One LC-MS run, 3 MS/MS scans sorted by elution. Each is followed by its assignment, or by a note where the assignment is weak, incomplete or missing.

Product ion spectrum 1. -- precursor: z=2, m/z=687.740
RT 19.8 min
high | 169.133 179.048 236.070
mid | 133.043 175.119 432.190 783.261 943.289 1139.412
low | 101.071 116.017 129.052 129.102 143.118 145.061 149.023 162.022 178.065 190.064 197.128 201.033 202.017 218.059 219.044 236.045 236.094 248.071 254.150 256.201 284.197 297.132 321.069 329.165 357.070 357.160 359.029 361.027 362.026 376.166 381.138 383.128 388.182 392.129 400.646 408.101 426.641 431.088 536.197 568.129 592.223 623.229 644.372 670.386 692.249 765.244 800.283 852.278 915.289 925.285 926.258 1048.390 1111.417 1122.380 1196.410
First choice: KSC[Carbamidomethyl]C[Carbamidomethyl]SC[Carbamidomethyl]C[Carbamidomethyl]PVGC[Carbamidomethyl]
Match probability: 99%
Mods: carbamidomethylation on C3, carbamidomethylation on C4, carbamidomethylation on C6, carbamidomethylation on C7 and carbamidomethylation on C11 | Precursor neutral mass: 1373.465 Da | Residues whose order the peaks leave open: K1-C3, P8-V9
Peaks accounted for: immonium C(cam) (133.043); int PV-CO (169.133); y1 (179.048); int PV (197.128); y2-H2O (218.059); y2 (236.070); int SC[Carbamidomethyl] (248.071); int PVG (254.150); int C[Carbamidomethyl]C[Carbamidomethyl] (321.069); int C[Carbamidomethyl]PV (357.160); b3 (376.166); b6-H2O^2+ (383.128); b6^2+ (392.129); int SC[Carbamidomethyl]C[Carbamidomethyl] (408.101); y4 (432.190); b4 (536.197); int C[Carbamidomethyl]C[Carbamidomethyl]SC[Carbamidomethyl] (568.129); y5 (592.223); b5 (623.229); b6-H2O (765.244); b6 (783.261); a7 (915.289); b7-H2O (925.285); b7-NH3 (926.258); b7 (943.289); a9 (1111.417); b9-NH3 (1122.380); b9 (1139.412)

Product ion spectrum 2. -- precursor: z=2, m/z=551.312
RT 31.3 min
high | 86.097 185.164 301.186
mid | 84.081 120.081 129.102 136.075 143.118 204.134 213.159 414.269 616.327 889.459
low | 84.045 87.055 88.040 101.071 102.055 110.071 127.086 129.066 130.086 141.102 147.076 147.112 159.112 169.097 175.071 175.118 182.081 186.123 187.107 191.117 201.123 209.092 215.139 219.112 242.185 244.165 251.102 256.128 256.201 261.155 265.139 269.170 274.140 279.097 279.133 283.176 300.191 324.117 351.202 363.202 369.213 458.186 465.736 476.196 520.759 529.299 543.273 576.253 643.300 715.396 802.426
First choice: LVSSVSDLPK[Carbamidomethyl]
Match probability: 60%
Also possible: other (40%)
Precursor neutral mass: 1100.609 Da
Peaks accounted for: immonium L/I (86.097); immonium D (88.040); int SS-CO (147.076); int SS (175.071); a2 (185.164); y1-H2O (186.123); y1-NH3 (187.107); y1 (204.134); b2 (213.159); int VSS-H2O (256.128); int VSS (274.140); y2-H2O (283.176); b3 (300.191); y2 (301.186); b4-H2O (369.213); y3 (414.269); y4 (529.299); y5 (616.327); y6 (715.396); y7 (802.426); y8 (889.459)

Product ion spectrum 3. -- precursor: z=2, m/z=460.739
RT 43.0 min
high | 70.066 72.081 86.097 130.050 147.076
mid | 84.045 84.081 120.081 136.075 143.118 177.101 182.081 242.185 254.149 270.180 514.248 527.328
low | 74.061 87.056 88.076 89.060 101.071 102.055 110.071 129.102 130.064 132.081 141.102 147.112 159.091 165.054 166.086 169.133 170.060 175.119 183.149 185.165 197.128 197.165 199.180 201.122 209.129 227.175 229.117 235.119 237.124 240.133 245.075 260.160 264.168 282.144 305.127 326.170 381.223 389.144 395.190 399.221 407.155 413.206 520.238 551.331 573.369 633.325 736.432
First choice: [Carbamidomethyl]-LVEDFLQ
Match probability: 60%
Also possible: other (40%)
Precursor neutral mass: 919.463 Da
Peaks accounted for: immonium V (72.081); immonium E-H2O (84.045); immonium L/I (86.097); immonium Q (101.071); immonium E (102.055); immonium F (120.081); y1-NH3 (130.050); a1 (143.118); y1 (147.076); int VE-CO (201.122); int VE (229.117); a2 (242.185); int ED (245.075); y2 (260.160); b2 (270.180); b3 (399.221); b4 (514.248)

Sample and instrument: Runs compare knockout and wild-type samples across two acquisition batches. The later batch pairs liver and lung samples from individual knockout and wild-type animals; the earlier batch splits samples into H and L groups. The sample: material: liver. Peptides were produced with trypsin as the protease. The peptide ions were fragmented by HCD.